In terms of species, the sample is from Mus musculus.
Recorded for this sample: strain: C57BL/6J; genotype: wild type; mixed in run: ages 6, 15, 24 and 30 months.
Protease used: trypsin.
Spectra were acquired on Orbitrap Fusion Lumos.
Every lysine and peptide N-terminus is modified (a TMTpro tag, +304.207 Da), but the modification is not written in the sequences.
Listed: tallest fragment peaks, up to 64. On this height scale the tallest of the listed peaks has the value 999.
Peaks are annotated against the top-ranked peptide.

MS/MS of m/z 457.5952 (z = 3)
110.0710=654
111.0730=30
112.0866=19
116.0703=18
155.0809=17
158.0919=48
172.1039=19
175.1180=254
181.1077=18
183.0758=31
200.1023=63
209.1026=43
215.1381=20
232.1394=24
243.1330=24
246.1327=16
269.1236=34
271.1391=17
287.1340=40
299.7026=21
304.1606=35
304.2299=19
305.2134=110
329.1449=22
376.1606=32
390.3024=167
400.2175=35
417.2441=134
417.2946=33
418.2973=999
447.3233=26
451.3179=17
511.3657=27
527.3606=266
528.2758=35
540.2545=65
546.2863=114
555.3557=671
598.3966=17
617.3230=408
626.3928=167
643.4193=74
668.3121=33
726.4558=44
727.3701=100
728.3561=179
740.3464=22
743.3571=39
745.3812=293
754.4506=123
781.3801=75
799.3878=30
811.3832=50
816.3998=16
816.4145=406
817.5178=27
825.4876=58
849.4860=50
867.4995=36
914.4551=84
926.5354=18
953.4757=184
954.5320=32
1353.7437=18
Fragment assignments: 175.1180 y1; 304.1606 y2; 417.2441 y3; 546.2863 y4; 617.3230 y5; 745.3812 y6; 816.4145 y7; 953.4757 y8; 418.2973 b1; 555.3557 b2; 626.3928 b3; 754.4506 b4; 825.4876 b5; 954.5320 b6; 158.0919 y1-17; 287.1340 y2-17; 400.2175 y3-17; 528.2758 y4-18; 727.3701 y6-18; 728.3561 y6-17; 799.3878 y7-17; 390.3024 a1; 527.3606 a2; 598.3966 a3; 726.4558 a4; 926.5354 a6; 181.1077 internal HA-28; 200.1023 internal AQ; 209.1026 internal HA; 215.1381 internal EL-28; 243.1330 internal EL; 271.1391 internal AQA; 329.1449 internal QAE; 110.0710 H immonium; 112.0866 R-17 immonium; 305.2134 whole tag; 111.0730 H immonium 13C
Putative peptide: LHAQAELER
P(correct): 0.99
Modifications: only the fixed ones
Monoisotopic mass: 1369.7639 Da
Measured neutral mass: 1369.764 Da
Order taken from the database: none